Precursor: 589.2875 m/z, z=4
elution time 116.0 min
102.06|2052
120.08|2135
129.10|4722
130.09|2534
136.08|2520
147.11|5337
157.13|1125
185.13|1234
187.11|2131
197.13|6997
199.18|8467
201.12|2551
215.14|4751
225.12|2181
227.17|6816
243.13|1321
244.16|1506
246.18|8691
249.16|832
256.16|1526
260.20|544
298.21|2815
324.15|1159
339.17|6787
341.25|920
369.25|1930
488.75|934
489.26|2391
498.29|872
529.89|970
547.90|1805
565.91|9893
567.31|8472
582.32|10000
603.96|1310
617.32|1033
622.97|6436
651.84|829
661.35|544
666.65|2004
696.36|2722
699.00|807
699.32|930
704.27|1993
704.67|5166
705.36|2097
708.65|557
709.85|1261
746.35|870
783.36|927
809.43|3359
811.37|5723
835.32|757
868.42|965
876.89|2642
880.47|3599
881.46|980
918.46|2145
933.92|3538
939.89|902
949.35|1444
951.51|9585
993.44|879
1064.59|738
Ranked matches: {"ELNMGQRC(cam)SDTRGIVFEDVK": "very likely"}
Modifications: carbamidomethylation on C8
Formula: C97H160N30O34S2
Monoisotopic mass: 2353.1155 Da
Precursor error: +2.3 ppm
Matched intensity: 35%
Source protein: Medium-chain specific acyl-CoA dehydrogenase, mitochondrial (ACADM, P11310)
Location: 237-256
Neutral mass: 2353.121 Da
Assignments:
102.06|2052 a1
120.08|2135 F immonium
129.10|4722 y1-H2O
130.09|2534 y1-NH3
136.08|2520 unknown
147.11|5337 y1
157.13|1125 unknown
185.13|1234 unknown
187.11|2131 unknown
197.13|6997 unknown
199.18|8467 unknown
201.12|2551 unknown
215.14|4751 a2
225.12|2181 b2-H2O
227.17|6816 unknown
243.13|1321 b2
244.16|1506 unknown
246.18|8691 y2
249.16|832 unknown
256.16|1526 unknown
260.20|544 unknown
298.21|2815 unknown
324.15|1159 unknown
339.17|6787 b3-H2O
341.25|920 unknown
369.25|1930 unknown
488.75|934 unknown
489.26|2391 unknown
498.29|872 unknown
529.89|970 unknown
547.90|1805 unknown
565.91|9893 unknown
567.31|8472 unknown
582.32|10000 y10^2+
603.96|1310 y15^3+
617.32|1033 unknown
622.97|6436 y16^3+
651.84|829 unknown
661.35|544 unknown
666.65|2004 y17^3+
696.36|2722 unknown
699.00|807 unknown
699.32|930 unknown
704.27|1993 unknown
704.67|5166 y18^3+
705.36|2097 unknown
708.65|557 unknown
709.85|1261 unknown
746.35|870 unknown
783.36|927 unknown
809.43|3359 unknown
811.37|5723 unknown
835.32|757 unknown
868.42|965 unknown
876.89|2642 unknown
880.47|3599 unknown
881.46|980 unknown
918.46|2145 unknown
933.92|3538 unknown
939.89|902 unknown
949.35|1444 unknown
951.51|9585 unknown
993.44|879 unknown
1064.59|738 unknown

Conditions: The specimen is from Homo sapiens. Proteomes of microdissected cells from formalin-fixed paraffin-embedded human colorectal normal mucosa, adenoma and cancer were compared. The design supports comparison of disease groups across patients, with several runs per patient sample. Sample details: material: colorectal tissue, microdissected cells (FFPE); clinical group: normal mucosa. Proteins were cut into peptides with trypsin. Dissociation method: HCD.